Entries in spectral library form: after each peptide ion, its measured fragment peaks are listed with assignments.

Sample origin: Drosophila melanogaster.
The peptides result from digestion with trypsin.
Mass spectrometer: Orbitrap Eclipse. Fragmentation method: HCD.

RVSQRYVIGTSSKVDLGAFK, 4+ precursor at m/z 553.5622
157.133: 90
171.113: 69 (internal-IG)
173.128: 73
201.123: 164 (internal-DL-CO)
205.107: 59
216.098: 68 (internal-SQ)
216.134: 131 (internal-SK)
229.118: 69 (internal-DL)
240.134: 73
242.150: 69 (internal-LGA)
258.145: 58
276.171: 56 (y2-H2O)
286.140: 154 (internal-DLG)
294.182: 349 (y2)
314.188: 106 (b5^2)
332.193: 63
357.178: 155 (internal-DLGA)
365.219: 101 (y3)
369.191: 87
422.240: 305 (y4)
431.255: 53
433.241: 113
439.261: 89 (y8^2)
445.254: 91 (b7^2)
501.796: 109 (b8^2)
504.278: 191
511.967: 86
512.301: 89
515.295: 236
521.299: 261 (b14^3)
530.307: 177 (b9^2)
535.324: 488 (y5)
549.060: 78 (prec-H2O^4)
549.310: 174 (prec-NH3^4)
549.559: 124 (prec-NH3^4+i)
558.820: 71
559.642: 236 (b15^3)
566.834: 165
568.315: 66
571.826: 112 (b10-H2O^2)
576.346: 75
580.831: 222 (b10^2)
588.004: 72
588.337: 85
597.671: 61
602.337: 95
610.348: 397 (b5-NH3)
615.341: 182 (b11-H2O^2)
624.347: 450 (b11^2)
630.690: 144
634.348: 62
640.021: 55 (b18^3)
640.356: 89 (b18^3+i)
644.859: 95
645.356: 130
650.352: 868 (y6)
652.859: 142 (y13-H2O^2)
653.865: 784
656.336: 65
658.858: 337 (b12-H2O^2)
662.013: 61
667.371: 128
667.864: 999 (b12^2)
670.857: 61
675.113: 261
676.376: 564
679.715: 58
680.047: 79
680.687: 58
695.384: 74
699.035: 209
721.397: 59
722.906: 63 (b13-H2O^2)
723.396: 191 (b13-NH3^2)
726.054: 86
731.910: 808 (b13^2)
732.058: 64
734.699: 60
739.410: 230
749.420: 743 (y7)
755.737: 60
760.417: 61
767.944: 54
773.406: 70 (b6-NH3)
781.444: 77 (b14^2)
781.944: 91 (b14^2+i)
793.439: 81
795.941: 72
830.448: 87 (b15-NH3^2)
838.956: 136 (b15^2)
852.493: 127
867.465: 82
872.475: 106 (b7-NH3)
877.514: 96 (y8)
903.488: 64
951.558: 57
984.001: 154
985.555: 55 (b8-NH3)
992.515: 134
1048.048: 229
Estimated confidence: almost certain, 99%

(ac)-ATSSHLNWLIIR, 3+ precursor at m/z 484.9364
129.102: 94
130.065: 123
132.081: 26
133.086: 26
136.076: 43
143.081: 22
158.092: 30 (y1-NH3)
159.092: 383 (imm(W))
161.092: 41 (internal-TS-CO)
169.097: 41
170.060: 30
171.076: 31 (internal-TS-H2O)
175.119: 315 (y1)
187.086: 19
189.087: 28 (internal-TS)
197.092: 51 (b2-H2O)
197.103: 34 (internal-SH-CO)
199.181: 86 (internal-LI-CO)
201.124: 20
201.147: 21 (y3^2)
208.072: 28
215.103: 66 (b2)
223.156: 48 (internal-HL-CO)
225.098: 130 (internal-SH)
227.176: 57 (internal-LI)
240.614: 26
251.150: 58 (internal-HL)
254.611: 26 (b5-H2O^2)
256.129: 41
264.110: 21
271.177: 78 (y2-NH3)
272.177: 26 (internal-WL-CO)
276.110: 22
284.125: 34 (b3-H2O)
288.204: 276 (y2)
294.120: 51 (internal-SSH-H2O)
300.172: 20 (internal-WL)
312.131: 107 (internal-SSH)
338.182: 42 (internal-SHL)
342.215: 44 (y5-NH3^2)
354.179: 22
365.194: 28 (internal-HLN)
366.251: 23
367.173: 21
368.175: 56 (b7-H2O^2)
384.261: 38 (y3-NH3)
385.183: 46
395.168: 32
399.698: 32
401.287: 999 (y3)
413.178: 71 (internal-TSSH)
414.214: 31 (internal-LNW)
425.214: 37 (internal-SSHL)
447.217: 36
452.224: 28 (internal-SHLN)
452.702: 38
461.215: 26 (b8-H2O^2)
462.210: 19
473.257: 23
478.933: 21 (prec-H2O^3)
480.220: 54
490.204: 38
495.246: 22
498.267: 43
508.215: 142 (b5-H2O)
514.371: 563 (y4)
524.310: 37 (y8-NH3^2)
526.225: 57 (b5)
526.263: 49
532.822: 224 (y8^2)
539.258: 31
567.828: 32 (y9-NH3^2)
576.338: 83 (y9^2)
611.345: 41 (y10-NH3^2)
619.854: 132 (y10^2)
621.298: 59 (b6-H2O)
639.310: 78 (b6)
640.306: 89
652.369: 25
652.866: 28
661.372: 38 (y11-H2O^2)
670.378: 191 (y11^2)
700.450: 313 (y5)
725.345: 41
735.342: 134 (b7-H2O)
753.352: 191 (b7)
785.415: 64
797.467: 50 (y6-NH3)
814.493: 581 (y6)
825.462: 35
826.382: 82
910.551: 41 (y7-NH3)
911.436: 36 (a8)
921.421: 63 (b8-H2O)
927.576: 444 (y7)
938.546: 25
939.436: 91 (b8)
1052.542: 20
1064.633: 54 (y8)
1151.668: 31 (y9)
Estimated confidence: almost certain, 99%

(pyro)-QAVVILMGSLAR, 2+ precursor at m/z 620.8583
113.059: 11
120.080: 100
129.102: 100
133.043: 15
133.086: 66
136.075: 70
143.117: 29 (internal-AV-CO)
147.112: 31
155.081: 17 (a2)
157.133: 28 (internal-LA-CO)
158.092: 16 (y1-NH3)
159.091: 21
171.113: 14 (internal-AV)
171.149: 30 (internal-VV-CO)
173.128: 10 (internal-SL-CO)
175.118: 90 (y1)
177.112: 12
181.615: 36
183.076: 15 (b2)
185.128: 19 (internal-LA)
185.164: 87 (internal-VI-CO)
195.138: 10
196.133: 84
197.128: 15
199.144: 15 (internal-VV)
199.180: 67 (internal-IL-CO)
200.139: 10
201.123: 26 (internal-SL)
204.134: 11
211.144: 11
212.102: 12
213.159: 53 (internal-VI)
214.118: 13
217.135: 13
227.175: 95 (internal-IL)
229.118: 15
229.130: 20 (y2-NH3)
233.164: 10
234.145: 16
235.108: 15
239.164: 50
240.134: 20 (internal-GSL-H2O)
242.150: 18
246.155: 36 (y2)
254.150: 76 (a3)
258.145: 22 (internal-GSL)
260.197: 13
261.160: 10
282.145: 165 (b3)
286.140: 10
288.203: 10
294.180: 12
310.158: 32
326.243: 26 (internal-VIL)
329.182: 20 (internal-GSLA)
335.191: 15
340.258: 11
341.262: 13
342.213: 14 (y3-NH3)
349.209: 10
353.218: 349 (a4)
359.239: 23 (y3)
374.210: 11 (y7^2)
379.209: 28
381.213: 636 (b4)
441.164: 36
446.272: 51 (y4)
466.302: 76 (a5)
479.300: 16
484.256: 13
486.266: 14 (y5-NH3)
494.256: 13
494.297: 307 (b5)
503.293: 470 (y5)
574.304: 13
602.313: 20
607.327: 11
607.381: 71 (b6)
634.333: 623 (y6)
670.589: 10
729.403: 16 (y7-H2O)
730.392: 23 (y7-NH3)
747.417: 999 (y7)
802.503: 36
860.500: 509 (y8)
915.588: 34
919.480: 11
959.569: 56 (y9)
1014.648: 14
Estimated confidence: almost certain, 99%